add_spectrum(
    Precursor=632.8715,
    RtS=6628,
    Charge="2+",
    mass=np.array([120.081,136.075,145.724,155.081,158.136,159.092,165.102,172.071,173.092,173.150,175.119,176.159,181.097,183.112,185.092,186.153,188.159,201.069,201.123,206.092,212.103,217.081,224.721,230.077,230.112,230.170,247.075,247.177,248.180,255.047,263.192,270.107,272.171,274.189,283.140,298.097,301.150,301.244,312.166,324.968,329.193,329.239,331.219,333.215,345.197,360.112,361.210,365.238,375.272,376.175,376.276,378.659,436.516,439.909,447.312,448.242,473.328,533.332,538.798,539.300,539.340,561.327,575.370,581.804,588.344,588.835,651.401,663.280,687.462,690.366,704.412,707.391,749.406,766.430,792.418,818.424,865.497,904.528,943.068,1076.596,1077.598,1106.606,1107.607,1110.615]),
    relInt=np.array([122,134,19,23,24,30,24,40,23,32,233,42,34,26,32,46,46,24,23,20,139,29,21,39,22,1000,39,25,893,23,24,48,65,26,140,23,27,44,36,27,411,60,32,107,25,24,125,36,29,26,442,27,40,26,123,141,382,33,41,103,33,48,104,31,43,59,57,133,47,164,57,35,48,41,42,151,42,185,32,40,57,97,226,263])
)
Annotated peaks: [(376.276, "y1 +K[TMT6plex]"), (447.312, "y2 +A"), (575.370, "y3 +Q"), (704.412, "y4 +E"), (904.528, "y6 +SL"), (361.210, "b1 +[TMT6plex]-M"), (448.242, "b2 +S"), (561.327, "b3 +L"), (690.366, "b4 +E"), (818.424, "b5 +Q"), (333.215, "a1"), (533.332, "a3"), (230.170, "intact tag")]
Leading candidate: [TMT6plex]-MSLEQAK[TMT6plex]
How sure: 99%
Mods: a TMT 6/10/11-plex tag on the N-terminus and a TMT 6/10/11-plex tag on K7 | Formula: C49[13C]8H99N11[15N]2O16S | Calculated monoisotopic mass: 1263.7263 Da | Mass error: +1.7 ppm | Cleavages seen: 6 of 6 | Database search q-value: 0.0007 | Organism: Homo sapiens | Precursor neutral mass: 1263.728 Da

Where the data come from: The sample material stems from Homo sapiens. The protease used was trypsin. The fragmentation method was HCD, and the measurements were made on Q Exactive.